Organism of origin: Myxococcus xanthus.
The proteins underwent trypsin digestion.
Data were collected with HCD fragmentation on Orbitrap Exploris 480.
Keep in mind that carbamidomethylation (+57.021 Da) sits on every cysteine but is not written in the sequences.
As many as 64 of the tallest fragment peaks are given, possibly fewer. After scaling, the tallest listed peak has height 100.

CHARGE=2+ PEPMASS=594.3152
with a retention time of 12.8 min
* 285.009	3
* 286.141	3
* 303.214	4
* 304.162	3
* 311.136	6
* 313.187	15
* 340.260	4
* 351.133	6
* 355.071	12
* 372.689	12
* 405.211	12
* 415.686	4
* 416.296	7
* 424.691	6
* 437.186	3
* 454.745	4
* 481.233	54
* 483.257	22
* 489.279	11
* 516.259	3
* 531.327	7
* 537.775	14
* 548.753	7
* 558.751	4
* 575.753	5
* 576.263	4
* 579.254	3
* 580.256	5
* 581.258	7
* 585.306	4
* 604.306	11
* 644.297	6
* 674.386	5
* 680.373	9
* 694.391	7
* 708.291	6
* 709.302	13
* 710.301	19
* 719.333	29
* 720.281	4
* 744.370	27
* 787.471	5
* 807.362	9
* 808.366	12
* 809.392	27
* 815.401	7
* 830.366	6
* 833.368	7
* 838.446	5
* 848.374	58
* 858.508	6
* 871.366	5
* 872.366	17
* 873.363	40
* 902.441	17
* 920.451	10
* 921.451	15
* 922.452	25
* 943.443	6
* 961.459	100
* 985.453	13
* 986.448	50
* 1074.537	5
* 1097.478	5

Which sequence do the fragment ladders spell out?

A precursor at m/z 594.3152 with charge 2+ means a neutral mass of 1186.616 Da.

Start at 19.018 (water plus a proton) and follow the y series from the C-terminus:
y2 303.214: +284.196 = tentatively K + R, order unknown
y 489.279: +186.065 = tentatively W, or A + D, or E + G, order unknown
y 604.306: +115.027 = D
y 719.333: +115.027 = D
y 848.374: +129.041 = E
y 961.459: +113.085 = L/I
y 1074.537: +113.078 = L/I
From the last y ion to the intact peptide (MH+): 113.09 = L/I

Putting the steps together: LLLEDD<gap 186.065><gap 284.196>. This is not a full sequence. I and L are not distinguished.

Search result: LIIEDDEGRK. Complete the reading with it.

186.065 = EG (calculated 186.064)
284.196 = RK (calculated 284.196)
Its calculated mass is 1186.619 Da, and the precursor gives 1186.616.

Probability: 99%
Peak labels: 961.46: y8+ | 848.37: y7+ | 481.23: y8++ | 719.33: y6+ | 537.78: y9++ | 489.28: y4+ | 604.31: y5+ | 424.69: y7++ | 830.37: y7-H2O+ | 943.44: y8-H2O+ | 1074.54: y9+ | 585.31: prec-H2O++ | 340.26: b3+ | 415.69: y7-H2O++ | 303.21: y2+